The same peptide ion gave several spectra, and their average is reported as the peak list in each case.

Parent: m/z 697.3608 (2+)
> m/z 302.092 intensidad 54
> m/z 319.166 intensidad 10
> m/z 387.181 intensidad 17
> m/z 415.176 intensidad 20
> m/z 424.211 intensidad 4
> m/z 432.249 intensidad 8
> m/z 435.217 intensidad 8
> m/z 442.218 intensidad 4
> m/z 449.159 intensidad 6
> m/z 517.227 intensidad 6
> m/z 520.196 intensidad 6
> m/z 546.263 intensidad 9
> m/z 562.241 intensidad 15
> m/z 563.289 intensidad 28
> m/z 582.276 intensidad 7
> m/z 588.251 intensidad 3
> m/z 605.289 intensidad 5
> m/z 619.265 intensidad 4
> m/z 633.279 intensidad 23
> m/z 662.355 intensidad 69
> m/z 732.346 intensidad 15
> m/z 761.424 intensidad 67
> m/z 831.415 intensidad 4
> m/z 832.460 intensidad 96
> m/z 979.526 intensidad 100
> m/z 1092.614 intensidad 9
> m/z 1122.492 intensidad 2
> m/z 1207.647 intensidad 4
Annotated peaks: 319.166 (y3), 432.249 (y4), 563.289 (y5), 662.355 (y6), 761.424 (y7), 832.460 (y8), 979.526 (y9), 1092.614 (y10), 1207.647 (y11), 302.092 (b3), 415.176 (b4), 562.241 (b5), 633.279 (b6), 732.346 (b7), 831.415 (b8), 546.263 (y5-NH3), 387.181 (a4), 605.289 (a6)
Proposed sequence: DADIFAVVMIGSR, 99%
Mods: none; Molecular formula: C61H100N16O19S; Monoisotopic mass: 1392.7071 Da; Explained intensity: 92%; Order not shown by the fragments: D1-A2, G11-R13

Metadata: Organism of origin: Zea mays. Dissociation method: CID.